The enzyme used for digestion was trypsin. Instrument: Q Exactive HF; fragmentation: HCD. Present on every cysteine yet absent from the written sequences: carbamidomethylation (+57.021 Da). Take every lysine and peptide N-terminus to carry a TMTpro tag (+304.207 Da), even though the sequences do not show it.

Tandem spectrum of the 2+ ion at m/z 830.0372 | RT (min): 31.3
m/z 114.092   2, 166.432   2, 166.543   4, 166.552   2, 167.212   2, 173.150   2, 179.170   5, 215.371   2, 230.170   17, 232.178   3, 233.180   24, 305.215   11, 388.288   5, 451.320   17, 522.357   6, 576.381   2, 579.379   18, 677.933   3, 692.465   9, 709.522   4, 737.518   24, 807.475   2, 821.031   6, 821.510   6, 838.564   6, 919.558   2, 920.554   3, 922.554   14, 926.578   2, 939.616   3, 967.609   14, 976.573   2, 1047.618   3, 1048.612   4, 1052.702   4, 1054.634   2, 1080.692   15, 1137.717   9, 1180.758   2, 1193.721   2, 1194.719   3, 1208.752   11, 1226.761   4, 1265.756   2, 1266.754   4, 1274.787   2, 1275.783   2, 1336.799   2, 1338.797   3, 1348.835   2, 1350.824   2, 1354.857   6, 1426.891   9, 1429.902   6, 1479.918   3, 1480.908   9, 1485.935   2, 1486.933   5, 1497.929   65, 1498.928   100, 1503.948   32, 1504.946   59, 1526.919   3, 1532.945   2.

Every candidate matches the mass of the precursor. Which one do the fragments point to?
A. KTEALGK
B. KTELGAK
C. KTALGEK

Answer B: KTELGAK. b and y ions matched to peaks: 8 for A, 12 for B and 6 for C.

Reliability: confident, 99%
Peak identities: 451.320 (y1), 522.357 (y2), 579.379 (y3), 692.465 (y4), 821.510 (y5), 922.554 (y6), 737.518 (b1), 838.564 (b2), 967.609 (b3), 1080.692 (b4), 1137.717 (b5), 1208.752 (b6), 709.522 (a1), 939.616 (a3), 1052.702 (a4), 1180.758 (a6), 821.031 (precursor-H2O^2+), 305.215 (whole tag)